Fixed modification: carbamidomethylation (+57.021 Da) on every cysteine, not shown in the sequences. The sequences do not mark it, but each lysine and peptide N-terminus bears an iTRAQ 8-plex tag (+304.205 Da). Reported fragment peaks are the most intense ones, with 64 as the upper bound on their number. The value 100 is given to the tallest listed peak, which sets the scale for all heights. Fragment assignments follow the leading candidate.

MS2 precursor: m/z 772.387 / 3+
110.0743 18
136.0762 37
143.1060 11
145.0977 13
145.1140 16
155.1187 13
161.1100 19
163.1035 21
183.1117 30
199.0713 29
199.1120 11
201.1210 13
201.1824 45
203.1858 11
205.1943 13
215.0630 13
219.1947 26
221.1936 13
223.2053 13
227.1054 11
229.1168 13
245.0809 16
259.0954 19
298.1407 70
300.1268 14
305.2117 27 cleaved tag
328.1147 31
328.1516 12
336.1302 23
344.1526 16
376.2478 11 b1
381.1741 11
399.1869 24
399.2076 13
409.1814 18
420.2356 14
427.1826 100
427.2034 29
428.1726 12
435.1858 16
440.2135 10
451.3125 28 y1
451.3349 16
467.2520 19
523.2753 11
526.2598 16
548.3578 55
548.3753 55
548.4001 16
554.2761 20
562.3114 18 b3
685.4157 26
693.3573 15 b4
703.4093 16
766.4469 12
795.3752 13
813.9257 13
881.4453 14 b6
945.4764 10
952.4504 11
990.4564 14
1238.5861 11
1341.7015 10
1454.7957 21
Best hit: AGEMTSLEAPEDESIK
Certainty: 90%
PTMs: only the fixed ones
Bond coverage: 5 of 15
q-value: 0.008

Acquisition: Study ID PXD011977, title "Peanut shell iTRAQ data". The sample comes from Arachis hypogaea. The digestion used trypsin. MS used: TripleTOF 5600.